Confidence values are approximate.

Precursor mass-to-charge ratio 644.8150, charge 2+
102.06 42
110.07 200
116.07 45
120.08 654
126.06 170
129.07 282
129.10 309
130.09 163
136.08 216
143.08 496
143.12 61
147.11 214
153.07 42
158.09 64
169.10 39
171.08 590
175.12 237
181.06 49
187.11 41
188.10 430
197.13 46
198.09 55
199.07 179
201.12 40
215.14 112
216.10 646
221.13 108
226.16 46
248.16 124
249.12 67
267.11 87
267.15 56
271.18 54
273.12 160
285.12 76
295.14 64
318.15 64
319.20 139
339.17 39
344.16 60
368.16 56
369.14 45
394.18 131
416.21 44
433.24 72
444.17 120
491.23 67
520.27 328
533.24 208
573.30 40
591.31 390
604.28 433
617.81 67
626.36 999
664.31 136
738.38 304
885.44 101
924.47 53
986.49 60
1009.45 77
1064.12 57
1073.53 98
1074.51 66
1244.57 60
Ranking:
#1 NTSTFFASNATK - near certain
Modifications: none
Chemical formula: C56H85N15O20
Share of listed intensity explained: 49%
Protein: Aldehyde dehydrogenase (HMPREF9195_00087, A0AA87TFZ1)
Precursor neutral mass: 1287.615 Da
Interpreted peaks: 120.08 F immonium, 129.10 y1-H2O, 130.09 y1-NH3, 147.11 y1, 188.10 a2, 198.09 b2-H2O, 199.07 b2-NH3, 216.10 b2, 221.13 internal-TF-CO, 248.16 y2, 249.12 internal-TF, 267.15 internal-FF-CO, 273.12 internal-ASN, 285.12 b3-H2O, 295.14 internal-FF, 319.20 y3, 344.16 internal-ASNA, 416.21 y4-NH3, 433.24 y4, 520.27 y5, 533.24 b5-H2O, 573.30 y6-H2O, 591.31 y6, 738.38 y7, 885.44 y8, 986.49 y9, 1073.53 y10

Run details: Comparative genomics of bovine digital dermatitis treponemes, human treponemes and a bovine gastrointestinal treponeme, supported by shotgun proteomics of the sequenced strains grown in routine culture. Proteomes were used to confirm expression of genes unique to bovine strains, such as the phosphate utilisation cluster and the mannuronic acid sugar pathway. Experimental condition: material: cell pellet. The proteins had been digested by trypsin. MS used: Q Exactive.